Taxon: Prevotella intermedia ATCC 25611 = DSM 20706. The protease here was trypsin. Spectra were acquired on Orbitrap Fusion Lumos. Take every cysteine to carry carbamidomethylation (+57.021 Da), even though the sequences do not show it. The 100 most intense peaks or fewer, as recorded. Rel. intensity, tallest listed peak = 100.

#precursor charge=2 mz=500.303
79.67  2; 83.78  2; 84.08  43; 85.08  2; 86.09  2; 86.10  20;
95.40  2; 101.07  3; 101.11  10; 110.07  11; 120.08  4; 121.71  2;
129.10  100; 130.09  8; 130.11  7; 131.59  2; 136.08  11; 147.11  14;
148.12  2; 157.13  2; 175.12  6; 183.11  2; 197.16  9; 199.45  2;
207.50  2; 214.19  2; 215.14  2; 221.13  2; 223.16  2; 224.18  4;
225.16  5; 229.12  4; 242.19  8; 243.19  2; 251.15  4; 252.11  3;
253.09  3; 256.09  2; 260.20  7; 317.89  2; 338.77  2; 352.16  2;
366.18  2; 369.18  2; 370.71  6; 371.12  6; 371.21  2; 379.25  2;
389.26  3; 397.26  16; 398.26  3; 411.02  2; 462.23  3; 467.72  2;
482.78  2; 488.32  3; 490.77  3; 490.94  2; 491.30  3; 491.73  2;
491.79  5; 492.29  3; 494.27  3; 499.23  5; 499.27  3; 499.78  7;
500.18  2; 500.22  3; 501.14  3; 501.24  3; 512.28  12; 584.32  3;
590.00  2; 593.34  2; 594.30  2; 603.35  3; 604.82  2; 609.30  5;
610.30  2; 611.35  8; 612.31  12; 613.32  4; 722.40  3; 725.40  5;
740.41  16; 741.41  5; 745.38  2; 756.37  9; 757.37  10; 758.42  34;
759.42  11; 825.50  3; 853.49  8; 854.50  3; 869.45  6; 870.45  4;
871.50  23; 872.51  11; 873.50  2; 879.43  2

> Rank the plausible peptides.
KLFVN[Deamidated]HIK
Confidence: 99%

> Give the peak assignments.
129.10,y1-18
84.08,imm. K-17
758.42,y6
871.50,y7
86.10,imm. L/I
397.26,y3
740.41,b6
147.11,y1
512.28,y4
872.51,y7 isotope
759.42,y6 isotope
110.07,imm. H
101.11,a1
611.35,y5
853.49,b7
242.19,b2
130.09,y1-17
260.20,y2
130.11,y1-18 isotope
370.71,b6^2+
741.41,b6 isotope
491.79,precursor-17^2+
499.23,internal-FVN[Deamidated]H
225.16,b2-17
120.08,imm. F
251.15,internal-HI
224.18,b2-18
488.32,b4
603.35,b5
854.50,b7 isotope
491.30,precursor-18^2+
398.26,y3 isotope
722.40,b6-18
494.27,y4-18
389.26,b3
825.50,a7
492.29,precursor-17^2+ isotope
253.09,internal-N[Deamidated]H
366.18,internal-N[Deamidated]HI
352.16,internal-VN[Deamidated]H
223.16,internal-HI-28
85.08,imm. K-17 isotope
214.19,a2
379.25,y3-18
371.21,b6^2+ isotope
243.19,b2 isotope
148.12,y1 isotope

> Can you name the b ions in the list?
b2, b3, b4, b5, b6 and b7.

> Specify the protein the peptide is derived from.
Large ribosomal subunit protein bL21 (rplU, A0A0T7ANU1), residues 33 to 40.

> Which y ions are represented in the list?
y1, y2, y3, y4, y5, y6 and y7.